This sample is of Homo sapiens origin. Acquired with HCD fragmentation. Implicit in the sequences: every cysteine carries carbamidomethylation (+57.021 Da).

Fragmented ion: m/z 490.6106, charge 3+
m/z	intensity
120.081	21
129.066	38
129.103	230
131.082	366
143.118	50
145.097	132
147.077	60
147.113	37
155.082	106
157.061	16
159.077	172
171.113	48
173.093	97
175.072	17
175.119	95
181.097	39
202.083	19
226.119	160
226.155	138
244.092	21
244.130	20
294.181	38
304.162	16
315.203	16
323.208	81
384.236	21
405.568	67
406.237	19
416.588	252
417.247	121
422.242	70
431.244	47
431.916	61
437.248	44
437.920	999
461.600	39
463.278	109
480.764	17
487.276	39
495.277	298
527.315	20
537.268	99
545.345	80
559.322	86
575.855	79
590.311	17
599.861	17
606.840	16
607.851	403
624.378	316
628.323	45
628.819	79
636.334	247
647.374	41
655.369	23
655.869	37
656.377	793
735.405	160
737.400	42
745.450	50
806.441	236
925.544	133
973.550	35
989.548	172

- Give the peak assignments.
  437.920 -> y11^3; 656.377 -> y11^2; 607.851 -> y10^2; 131.082 -> a2; 624.378 -> y11-64^2; 495.277 -> y8^2; 989.548 -> y8; 159.077 -> b2; 925.544 -> y8-64; 417.247 -> y3; 463.278 -> y8-64^2; 175.119 -> y1; 559.322 -> y9^2; 323.208 -> internal-PPK; 545.345 -> y4; 575.855 -> y10-64^2; 405.568 -> y10^3; 647.374 -> y11-18^2; 461.600 -> y12^3; 304.162 -> y2

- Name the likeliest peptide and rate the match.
  SAPPKPM[Oxidation]SLKIER, 99%